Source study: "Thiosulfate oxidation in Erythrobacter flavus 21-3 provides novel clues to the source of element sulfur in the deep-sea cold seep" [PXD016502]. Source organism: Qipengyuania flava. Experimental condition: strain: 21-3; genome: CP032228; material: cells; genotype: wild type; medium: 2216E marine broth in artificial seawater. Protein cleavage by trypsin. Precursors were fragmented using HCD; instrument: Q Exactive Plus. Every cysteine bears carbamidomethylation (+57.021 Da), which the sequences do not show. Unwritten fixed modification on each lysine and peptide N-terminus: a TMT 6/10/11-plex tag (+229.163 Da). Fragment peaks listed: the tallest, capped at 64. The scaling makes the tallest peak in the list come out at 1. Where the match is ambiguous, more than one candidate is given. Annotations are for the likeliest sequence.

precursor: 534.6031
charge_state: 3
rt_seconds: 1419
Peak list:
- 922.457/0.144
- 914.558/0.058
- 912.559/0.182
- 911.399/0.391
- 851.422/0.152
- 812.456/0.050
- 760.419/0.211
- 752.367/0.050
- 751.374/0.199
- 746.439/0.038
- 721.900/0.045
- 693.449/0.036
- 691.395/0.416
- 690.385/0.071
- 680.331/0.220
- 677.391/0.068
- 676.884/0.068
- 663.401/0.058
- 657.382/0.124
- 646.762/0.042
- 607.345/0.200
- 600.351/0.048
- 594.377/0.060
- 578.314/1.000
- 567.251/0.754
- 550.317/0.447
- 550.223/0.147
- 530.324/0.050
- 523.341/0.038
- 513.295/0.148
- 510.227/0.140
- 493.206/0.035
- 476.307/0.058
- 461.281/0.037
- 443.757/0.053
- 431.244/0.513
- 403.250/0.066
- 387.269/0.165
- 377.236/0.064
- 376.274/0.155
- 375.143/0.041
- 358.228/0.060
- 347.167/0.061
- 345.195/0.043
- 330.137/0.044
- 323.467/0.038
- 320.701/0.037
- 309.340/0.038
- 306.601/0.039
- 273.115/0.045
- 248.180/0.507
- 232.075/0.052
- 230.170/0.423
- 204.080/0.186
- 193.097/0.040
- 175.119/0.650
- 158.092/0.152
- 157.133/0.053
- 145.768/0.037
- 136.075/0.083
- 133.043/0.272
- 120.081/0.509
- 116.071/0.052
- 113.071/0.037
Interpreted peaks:
y1	175.119
y3	347.167
y4	510.227
y5	567.251
y6	680.331
y7	751.374
y8	911.399
b2	431.244
b3	578.314
b4	691.395
b5	851.422
b6	922.457
y1-NH3	158.092
y2-NH3	273.115
y3-NH3	330.137
y4-NH3	493.206
y5-NH3	550.223
a2	403.250
a3	550.317
a4	663.401
int. CA-CO	204.080
int. CA	232.075
immonium F	120.081
immonium C(cam)	133.043
immonium Y	136.075
tag ion	230.170
Interpretation: SNFICAIGYGDR
Probability: 99%
PTMs: only the fixed ones; Formula: C67[13C]4H109N18[15N]O21S; Calculated monoisotopic mass: 1600.7871 Da; Intensity explained: 69%